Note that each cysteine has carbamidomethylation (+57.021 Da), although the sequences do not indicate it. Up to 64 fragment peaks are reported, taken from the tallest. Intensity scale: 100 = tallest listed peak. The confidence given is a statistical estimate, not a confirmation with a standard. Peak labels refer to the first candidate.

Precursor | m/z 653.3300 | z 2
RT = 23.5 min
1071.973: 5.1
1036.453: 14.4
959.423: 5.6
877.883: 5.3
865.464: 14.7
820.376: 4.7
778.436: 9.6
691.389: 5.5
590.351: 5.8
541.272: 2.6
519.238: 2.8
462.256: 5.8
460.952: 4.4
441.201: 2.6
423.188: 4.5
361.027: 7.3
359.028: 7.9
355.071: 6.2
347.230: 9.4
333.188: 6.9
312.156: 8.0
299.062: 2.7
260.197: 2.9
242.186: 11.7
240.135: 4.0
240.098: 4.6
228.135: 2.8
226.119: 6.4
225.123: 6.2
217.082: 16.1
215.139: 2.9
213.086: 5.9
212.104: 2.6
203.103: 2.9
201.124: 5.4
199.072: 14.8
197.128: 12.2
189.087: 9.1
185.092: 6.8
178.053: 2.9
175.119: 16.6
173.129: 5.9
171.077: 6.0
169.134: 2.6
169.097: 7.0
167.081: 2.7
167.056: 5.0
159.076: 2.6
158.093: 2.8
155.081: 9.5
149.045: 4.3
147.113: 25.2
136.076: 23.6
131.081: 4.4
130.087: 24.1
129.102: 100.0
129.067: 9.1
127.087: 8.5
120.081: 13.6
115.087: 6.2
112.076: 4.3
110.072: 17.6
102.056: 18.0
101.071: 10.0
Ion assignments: immonium Q = 101.07, immonium E = 102.06, y1-H2O = 129.10, y1-NH3 = 130.09, y1 = 147.11, a2 = 197.13, b2 = 225.12, y2-H2O = 242.19, y2 = 260.20, b3 = 312.16, y3 = 347.23, b4-H2O = 423.19, b4 = 441.20, y4 = 462.26, y10++ = 541.27, y5 = 590.35, y7 = 778.44, y8 = 865.46, b9 = 959.42
Sequence: (-17.03)-QLSESSTKDSLK [0.99]
Modifications: cyclisation to pyroglutamate on the N-terminus | Error: -0.4 ppm | Backbone bonds with an ion: 9 of 11 | Organism: Homo sapiens | Measured neutral mass: 1304.645 Da

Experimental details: In terms of species, the sample is from Homo sapiens. The sample: material: peripheral blood mononuclear cells; treatment: inflammatory stimulation; extract: cytoplasmic protein fraction; method: Q Exactive, shotgun LC-MS/MS. The peptides result from digestion with trypsin. Fragmentation used: HCD.